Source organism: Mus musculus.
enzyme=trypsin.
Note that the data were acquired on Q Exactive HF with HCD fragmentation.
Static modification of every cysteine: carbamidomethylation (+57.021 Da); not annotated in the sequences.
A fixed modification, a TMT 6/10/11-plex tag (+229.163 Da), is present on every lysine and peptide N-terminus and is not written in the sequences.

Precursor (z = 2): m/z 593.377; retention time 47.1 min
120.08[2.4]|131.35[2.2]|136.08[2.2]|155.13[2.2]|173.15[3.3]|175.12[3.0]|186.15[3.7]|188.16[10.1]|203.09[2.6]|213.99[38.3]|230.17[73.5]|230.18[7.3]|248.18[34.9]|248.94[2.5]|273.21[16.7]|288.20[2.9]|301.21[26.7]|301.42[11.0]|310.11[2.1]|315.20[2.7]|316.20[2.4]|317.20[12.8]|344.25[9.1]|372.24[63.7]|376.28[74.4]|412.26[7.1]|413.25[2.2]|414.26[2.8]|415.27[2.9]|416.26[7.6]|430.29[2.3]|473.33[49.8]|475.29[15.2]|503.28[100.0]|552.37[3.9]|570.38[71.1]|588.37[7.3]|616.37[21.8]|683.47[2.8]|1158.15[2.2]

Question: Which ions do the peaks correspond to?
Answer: AM internal at 203.09 | intact tag at 230.17 | a1+ at 273.21 | b1+ at 301.21 | a2+ at 344.25 | b2+ at 372.24 | y1+ at 376.28 | y2+ at 473.33 | a3+ at 475.29 | b3+ at 503.28 | y3-H2O+ at 552.37 | y3+ at 570.38 | a4+ at 588.37 | b4+ at 616.37 | y4+ at 683.47

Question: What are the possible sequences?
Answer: {"AAMIPPK": "firm"}

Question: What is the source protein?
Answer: Inactive tyrosine-protein kinase PEAK1 (Peak1, Q69Z38), residues 1105 to 1111.

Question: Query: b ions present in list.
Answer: b1, b2, b3 and b4.

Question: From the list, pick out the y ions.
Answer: y1, y2, y3 and y4.